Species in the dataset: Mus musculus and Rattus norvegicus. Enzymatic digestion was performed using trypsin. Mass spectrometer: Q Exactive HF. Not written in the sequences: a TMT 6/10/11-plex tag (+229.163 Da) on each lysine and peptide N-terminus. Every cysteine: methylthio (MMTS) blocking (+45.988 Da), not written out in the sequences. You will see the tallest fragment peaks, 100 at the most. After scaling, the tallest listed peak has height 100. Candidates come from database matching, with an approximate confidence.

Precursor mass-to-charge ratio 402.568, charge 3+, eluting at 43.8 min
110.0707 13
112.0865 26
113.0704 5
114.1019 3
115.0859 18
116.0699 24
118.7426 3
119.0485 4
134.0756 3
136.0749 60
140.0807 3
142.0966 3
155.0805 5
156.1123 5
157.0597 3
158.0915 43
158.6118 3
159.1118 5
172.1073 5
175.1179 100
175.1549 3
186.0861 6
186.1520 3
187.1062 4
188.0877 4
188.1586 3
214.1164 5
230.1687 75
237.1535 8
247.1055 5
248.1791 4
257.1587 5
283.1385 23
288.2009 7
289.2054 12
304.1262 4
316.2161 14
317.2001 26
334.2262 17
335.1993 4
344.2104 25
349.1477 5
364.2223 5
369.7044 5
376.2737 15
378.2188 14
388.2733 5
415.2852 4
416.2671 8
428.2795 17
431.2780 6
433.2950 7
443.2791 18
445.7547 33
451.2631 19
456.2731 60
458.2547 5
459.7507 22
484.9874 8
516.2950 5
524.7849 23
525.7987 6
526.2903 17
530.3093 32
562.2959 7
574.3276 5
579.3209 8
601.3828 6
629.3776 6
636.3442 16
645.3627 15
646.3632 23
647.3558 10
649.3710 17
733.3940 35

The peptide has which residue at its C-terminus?
Arginine, written R.

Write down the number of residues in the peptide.
Its length is 8 residues.

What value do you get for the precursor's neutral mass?
1204.682 Da, where the mass equals 3 times (m/z − 1.00728).

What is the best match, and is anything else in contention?
SRPGQYIR (prob. 99%)

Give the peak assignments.
112.09 R-NH3 immonium, 136.07 Y immonium, 155.08 int PG, 158.09 y1-NH3, 175.12 y1, 186.09 int GQ, 230.17 cleaved tag, 237.15 b2^2+, 283.14 int PGQ, 288.20 y2, 289.21 a1, 317.20 b1, 349.15 int GQY, 369.70 b5-NH3^2+, 378.22 b5^2+, 451.26 y3, 456.27 b2-NH3, 459.75 b6^2+, 516.30 b7^2+, 562.30 y4-NH3, 579.32 y4, 636.34 y5, 733.39 y6

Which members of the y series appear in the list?
y1, y2, y3, y4, y5 and y6.